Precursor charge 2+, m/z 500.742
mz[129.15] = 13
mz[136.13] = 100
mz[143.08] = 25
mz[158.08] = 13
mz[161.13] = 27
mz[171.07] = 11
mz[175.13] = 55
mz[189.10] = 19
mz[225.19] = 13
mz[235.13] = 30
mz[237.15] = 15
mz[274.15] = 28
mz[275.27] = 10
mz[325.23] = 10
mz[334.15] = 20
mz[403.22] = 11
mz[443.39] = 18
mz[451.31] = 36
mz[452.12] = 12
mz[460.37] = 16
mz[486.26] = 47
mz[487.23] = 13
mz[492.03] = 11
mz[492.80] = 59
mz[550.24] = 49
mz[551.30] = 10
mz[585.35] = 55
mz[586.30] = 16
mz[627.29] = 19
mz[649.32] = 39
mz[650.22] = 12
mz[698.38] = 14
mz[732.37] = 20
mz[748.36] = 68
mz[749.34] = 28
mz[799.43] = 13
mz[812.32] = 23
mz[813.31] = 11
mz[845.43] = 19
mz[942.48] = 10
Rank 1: STYVM[+15.9949]EVR (firm, 99%)
Mods: oxidation on M5; Molecular formula: C42H69N11O15S; Matched intensity: 48%; Bonds covered: 6 of 7; Observed mass: 999.469 Da; Order not fixed by the main ion series: S1-T2
Peak assignments: y_1 175.13 | y_2 274.15 | y_3 403.22 | y_4 550.24 | y_5 649.32 | y_5^2 325.23 | y_6 812.32 | b_2 189.10 | b_4 451.31 | y_1-17 158.08 | b_2-18 171.07 | b_3-18 334.15 | a_2 161.13 | imm Y 136.13 | b_4 iso1 452.12 | y_4 iso1 551.30 | y_5 iso1 650.22 | y_6 iso1 813.31

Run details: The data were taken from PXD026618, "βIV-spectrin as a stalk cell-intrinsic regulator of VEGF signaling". The sample was sourced from Mus musculus. Conditions of this sample: material: endothelial cells. Data were collected on Orbitrap Fusion Lumos. Fragments were measured at unit resolution, so match them within 0.5 m/z.